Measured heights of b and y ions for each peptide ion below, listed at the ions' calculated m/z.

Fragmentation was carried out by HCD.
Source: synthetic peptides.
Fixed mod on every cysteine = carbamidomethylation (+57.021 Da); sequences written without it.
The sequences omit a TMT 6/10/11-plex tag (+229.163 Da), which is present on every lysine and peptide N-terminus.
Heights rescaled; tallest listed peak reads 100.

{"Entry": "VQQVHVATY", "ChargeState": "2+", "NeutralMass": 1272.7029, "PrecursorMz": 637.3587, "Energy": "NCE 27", "peak_list": {"182.081": [1, "y1"], "283.129": [4, "y2"], "329.239": [1, "b1"], "354.166": [1, "y3"], "411.245": [100, "b5^2"], "453.234": [1, "y4"], "457.297": [1, "b2"], "460.779": [55, "b6^2"], "496.298": [60, "b7^2"], "546.822": [24, "b8^2"], "585.356": [5, "b3"], "590.293": [3, "y5"], "684.424": [17, "b4"], "821.483": [8, "b5"], "920.552": [2, "b6"]}}

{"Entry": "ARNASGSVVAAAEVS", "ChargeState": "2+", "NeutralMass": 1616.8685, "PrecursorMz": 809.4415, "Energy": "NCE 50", "peak_list": {"106.050": [4, "y1"], "205.118": [5, "y2"], "301.207": [8, "b1"], "437.241": [100, "b7^2"], "457.308": [6, "b2"], "486.775": [94, "b8^2"], "536.309": [70, "b9^2"], "571.351": [6, "b3"], "571.828": [33, "b10^2"], "607.346": [6, "b11^2"], "729.421": [3, "b5"], "786.442": [8, "b6"], "873.474": [39, "b7"], "972.542": [34, "b8"], "1071.611": [7, "b9"]}}

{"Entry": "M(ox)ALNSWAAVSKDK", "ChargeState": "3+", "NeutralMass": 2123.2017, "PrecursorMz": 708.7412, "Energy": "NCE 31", "peak_list": {"376.276": [100, "y1"], "468.300": [25, "y4^2"], "517.834": [25, "y5^2"], "553.353": [25, "y6^2"], "782.448": [25, "y10^2"], "838.990": [25, "y11^2"], "874.509": [75, "y12^2"], "874.974": [100, "b12^2"], "935.593": [50, "y4"]}}